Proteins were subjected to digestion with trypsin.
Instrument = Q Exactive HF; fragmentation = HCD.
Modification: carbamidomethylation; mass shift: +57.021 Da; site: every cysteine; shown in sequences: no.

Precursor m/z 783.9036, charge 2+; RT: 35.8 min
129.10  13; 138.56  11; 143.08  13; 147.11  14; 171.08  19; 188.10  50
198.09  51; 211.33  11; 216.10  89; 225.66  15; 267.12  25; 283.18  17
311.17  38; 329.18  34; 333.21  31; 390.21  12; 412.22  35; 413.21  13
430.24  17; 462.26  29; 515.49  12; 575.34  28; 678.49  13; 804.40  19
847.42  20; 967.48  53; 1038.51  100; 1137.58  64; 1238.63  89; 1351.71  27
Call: NTITVAYNDLESVK (confident)
Mods: none; Calculated mass: 1565.7937 Da; Precursor error: -0.7 ppm; Matched intensity: 81%; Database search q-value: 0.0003; Order not shown by the fragments: N1-T2, N8-D9, S12-V13
Annotated peaks: 129.10 = y1-H2O, 147.11 = y1, 188.10 = a2, 198.09 = b2-H2O, 216.10 = b2, 311.17 = b3-H2O, 329.18 = b3, 333.21 = y3, 412.22 = b4-H2O, 430.24 = b4, 462.26 = y4, 575.34 = y5, 804.40 = y7, 967.48 = y8, 1038.51 = y9, 1137.58 = y10, 1238.63 = y11, 1351.71 = y12